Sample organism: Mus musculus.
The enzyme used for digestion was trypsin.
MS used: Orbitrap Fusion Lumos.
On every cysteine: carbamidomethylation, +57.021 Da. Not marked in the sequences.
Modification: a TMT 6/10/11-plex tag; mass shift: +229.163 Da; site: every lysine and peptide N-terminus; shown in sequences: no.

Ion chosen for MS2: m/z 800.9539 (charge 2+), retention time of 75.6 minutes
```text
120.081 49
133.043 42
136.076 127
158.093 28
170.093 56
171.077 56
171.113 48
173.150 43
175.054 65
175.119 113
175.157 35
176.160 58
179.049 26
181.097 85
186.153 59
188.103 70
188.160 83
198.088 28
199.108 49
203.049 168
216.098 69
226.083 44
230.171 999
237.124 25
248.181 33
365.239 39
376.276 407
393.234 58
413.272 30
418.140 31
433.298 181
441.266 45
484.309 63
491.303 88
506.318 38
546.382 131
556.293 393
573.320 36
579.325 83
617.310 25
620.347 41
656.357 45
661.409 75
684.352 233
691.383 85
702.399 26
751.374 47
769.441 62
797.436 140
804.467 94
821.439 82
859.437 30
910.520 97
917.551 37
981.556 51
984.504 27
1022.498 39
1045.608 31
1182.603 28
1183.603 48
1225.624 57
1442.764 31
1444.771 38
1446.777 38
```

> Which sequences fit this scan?
PNDQILAEDK
Conf.: 0.99

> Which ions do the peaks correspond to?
{"376.276": "y1", "491.303": "y2", "620.347": "y3", "691.383": "y4", "804.467": "y5", "917.551": "y6", "1045.608": "y7", "441.266": "b2", "556.293": "b3", "684.352": "b4", "797.436": "b5", "910.520": "b6", "981.556": "b7", "1225.624": "b9", "413.272": "a2", "656.357": "a4", "769.441": "a5", "230.171": "cleaved tag"}

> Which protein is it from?
Adenosine kinase (Adk, P55264), residues 51 to 60.